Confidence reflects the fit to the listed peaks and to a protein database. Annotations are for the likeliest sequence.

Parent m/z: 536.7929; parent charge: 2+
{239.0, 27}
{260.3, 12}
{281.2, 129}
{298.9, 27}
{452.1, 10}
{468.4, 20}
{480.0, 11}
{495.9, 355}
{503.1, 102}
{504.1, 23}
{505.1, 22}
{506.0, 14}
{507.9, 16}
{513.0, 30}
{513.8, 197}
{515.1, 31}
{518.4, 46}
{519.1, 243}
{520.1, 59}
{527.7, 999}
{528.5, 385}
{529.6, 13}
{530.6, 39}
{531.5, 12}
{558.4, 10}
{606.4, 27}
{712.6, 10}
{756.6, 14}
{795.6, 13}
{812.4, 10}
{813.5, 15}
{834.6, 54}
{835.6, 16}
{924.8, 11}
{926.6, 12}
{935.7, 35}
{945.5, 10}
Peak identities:
y7+: 834.6
y8+ +T: 935.7
y8++: 468.4
b2+ +HT: 239.0
b4+ +FE: 515.1
prec-H2O++: 527.7
y7+ M+1: 835.6
Hits: {"HTFEQAVIK": 0.95}
Modified residues: none | Theoretical neutral mass: 1071.5713 Da

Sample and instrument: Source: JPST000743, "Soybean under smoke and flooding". The sample: organism: Glycine max. Proteolysis: trypsin. Source instrument: LTQ Orbitrap. Fragment masses are of low resolution, good to about 0.5 m/z.